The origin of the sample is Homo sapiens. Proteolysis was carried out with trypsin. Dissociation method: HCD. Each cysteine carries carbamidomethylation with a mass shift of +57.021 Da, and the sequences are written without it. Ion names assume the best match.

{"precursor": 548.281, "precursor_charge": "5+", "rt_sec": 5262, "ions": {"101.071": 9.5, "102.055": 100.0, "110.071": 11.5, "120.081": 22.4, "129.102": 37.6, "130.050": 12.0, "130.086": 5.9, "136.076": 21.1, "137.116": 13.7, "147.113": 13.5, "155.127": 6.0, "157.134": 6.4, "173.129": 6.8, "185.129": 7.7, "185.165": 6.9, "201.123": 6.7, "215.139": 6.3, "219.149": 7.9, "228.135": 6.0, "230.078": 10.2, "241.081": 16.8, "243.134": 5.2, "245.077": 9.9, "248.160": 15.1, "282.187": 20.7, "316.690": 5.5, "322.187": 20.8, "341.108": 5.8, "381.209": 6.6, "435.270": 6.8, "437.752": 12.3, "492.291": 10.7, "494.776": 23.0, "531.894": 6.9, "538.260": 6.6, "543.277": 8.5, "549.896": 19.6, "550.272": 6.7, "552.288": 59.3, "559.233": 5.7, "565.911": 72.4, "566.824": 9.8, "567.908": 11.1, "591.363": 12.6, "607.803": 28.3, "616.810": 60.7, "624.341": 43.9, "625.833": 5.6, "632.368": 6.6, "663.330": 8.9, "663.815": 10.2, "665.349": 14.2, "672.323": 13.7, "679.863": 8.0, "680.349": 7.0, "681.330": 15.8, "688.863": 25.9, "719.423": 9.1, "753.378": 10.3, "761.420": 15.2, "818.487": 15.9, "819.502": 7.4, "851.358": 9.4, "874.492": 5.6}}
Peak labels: 147.11 y1+ | 248.16 y2+ | 632.37 y5+ | 316.69 y5++ | 761.42 y6+ | 381.21 y6++ | 874.49 y7+ | 437.75 y7++ | 494.78 y8++ | 552.29 y9++ | 616.81 y10++ | 681.33 y11++ | 185.13 b2+ | 322.19 b3+ | 435.27 b4+ | 492.29 b5+ | 591.36 b6+ | 719.42 b7+ | 818.49 b8+ | 566.82 b11++ | 624.34 b12++ | 688.86 b13++ | 753.38 b14++ | 129.10 y1-H2O+ | 130.09 y1-NH3+ | 543.28 y9-H2O++ | 607.80 y10-H2O++ | 672.32 y11-H2O++ | 679.86 b13-H2O++ | 680.35 b13-NH3++ | 157.13 a2+ | 215.14 LE-CO internal | 228.14 VQ internal | 230.08 N(deam)N internal | 243.13 LE internal | 245.08 ED internal | 101.07 imm. Q | 102.06 imm. E | 110.07 imm. H
Interpretation: LAHLGVQVKGEDEEEN(deam)NLEVRETK (confidence 70%); LAHLGVQVKGEDEEENN(deam)LEVRETK (confidence 25%)
The site of the modification is ambiguous.
Protein match: Dolichyl-diphosphooligosaccharide--protein glycosyltransferase subunit 1 (RPN1, P04843)
Residues: 81-104
Precursor neutral mass: 2736.369 Da